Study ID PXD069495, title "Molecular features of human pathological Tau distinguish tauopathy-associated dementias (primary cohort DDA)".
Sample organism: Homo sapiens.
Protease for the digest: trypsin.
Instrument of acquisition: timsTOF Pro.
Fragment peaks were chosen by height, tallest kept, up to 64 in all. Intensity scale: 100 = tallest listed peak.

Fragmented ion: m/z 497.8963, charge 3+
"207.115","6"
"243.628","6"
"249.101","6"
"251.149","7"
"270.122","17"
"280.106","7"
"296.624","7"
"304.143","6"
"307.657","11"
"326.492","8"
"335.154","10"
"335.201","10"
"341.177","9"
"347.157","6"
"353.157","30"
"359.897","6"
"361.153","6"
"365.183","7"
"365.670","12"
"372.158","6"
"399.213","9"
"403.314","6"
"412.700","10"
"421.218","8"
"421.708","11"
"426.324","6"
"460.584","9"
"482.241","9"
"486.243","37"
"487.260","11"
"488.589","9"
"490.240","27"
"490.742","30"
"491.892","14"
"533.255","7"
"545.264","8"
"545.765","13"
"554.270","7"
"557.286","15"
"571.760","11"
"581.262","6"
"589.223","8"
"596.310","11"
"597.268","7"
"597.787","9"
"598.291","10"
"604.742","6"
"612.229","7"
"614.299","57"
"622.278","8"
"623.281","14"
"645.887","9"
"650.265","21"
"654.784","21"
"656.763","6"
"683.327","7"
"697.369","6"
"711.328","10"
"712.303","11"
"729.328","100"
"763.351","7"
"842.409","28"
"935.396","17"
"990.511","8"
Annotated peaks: {"399.213": "y3", "486.243": "y4", "243.628": "y4^2", "557.286": "y5", "614.299": "y6", "307.657": "y6^2", "711.328": "y7", "412.700": "y8^2", "545.264": "y10^2", "935.396": "b8", "597.268": "y6-17", "347.157": "y7-18^2", "650.265": "b5-18", "763.351": "b6-18", "491.892": "p-18^3", "353.157": "internal SQH"}
Candidate: EWSQHIN[Ammonia-loss]GASHSR
Confidence in the match: 70%